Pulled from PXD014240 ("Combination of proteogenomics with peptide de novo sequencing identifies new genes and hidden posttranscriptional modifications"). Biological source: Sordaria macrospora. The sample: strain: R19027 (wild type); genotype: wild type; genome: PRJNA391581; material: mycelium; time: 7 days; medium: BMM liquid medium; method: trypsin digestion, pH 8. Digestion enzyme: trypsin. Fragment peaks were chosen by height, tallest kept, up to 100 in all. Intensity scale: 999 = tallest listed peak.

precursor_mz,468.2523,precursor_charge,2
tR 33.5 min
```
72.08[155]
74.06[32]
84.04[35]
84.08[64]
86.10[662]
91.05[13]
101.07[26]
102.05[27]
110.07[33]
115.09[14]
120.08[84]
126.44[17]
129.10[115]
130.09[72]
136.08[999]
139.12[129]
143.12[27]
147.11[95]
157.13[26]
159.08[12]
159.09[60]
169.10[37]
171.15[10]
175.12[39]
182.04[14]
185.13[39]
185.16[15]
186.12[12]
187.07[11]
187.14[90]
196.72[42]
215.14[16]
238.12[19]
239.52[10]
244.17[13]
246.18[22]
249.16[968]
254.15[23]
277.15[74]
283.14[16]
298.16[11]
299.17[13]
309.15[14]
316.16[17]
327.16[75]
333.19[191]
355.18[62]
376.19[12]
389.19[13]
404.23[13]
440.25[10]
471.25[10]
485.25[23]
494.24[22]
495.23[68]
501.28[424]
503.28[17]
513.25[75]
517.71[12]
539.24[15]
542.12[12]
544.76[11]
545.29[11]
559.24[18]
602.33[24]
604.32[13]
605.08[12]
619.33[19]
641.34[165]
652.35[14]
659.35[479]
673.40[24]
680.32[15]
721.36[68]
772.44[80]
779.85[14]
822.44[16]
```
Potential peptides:
  YIGTPAWK | 0.99
PTMs: none; Monoisotopic mass: 934.4913 Da; Precursor neutral mass: 934.490 Da
Marked peaks: {"imm(T)": 74.06, "imm(K-NH3)": 84.08, "imm(L/I)": 86.10, "y1-H2O": 129.10, "y1-NH3": 130.09, "imm(Y)": 136.08, "y1": 147.11, "internal-GT": 159.08, "imm(W)": 159.09, "internal-PA": 169.10, "a2": 249.16, "b2": 277.15, "b3-H2O": 316.16, "internal-GTPA": 327.16, "y2": 333.19, "internal-PAW": 355.18, "y3": 404.23, "y4": 501.28, "y5": 602.33, "y6-H2O": 641.34, "y6": 659.35, "y7": 772.44}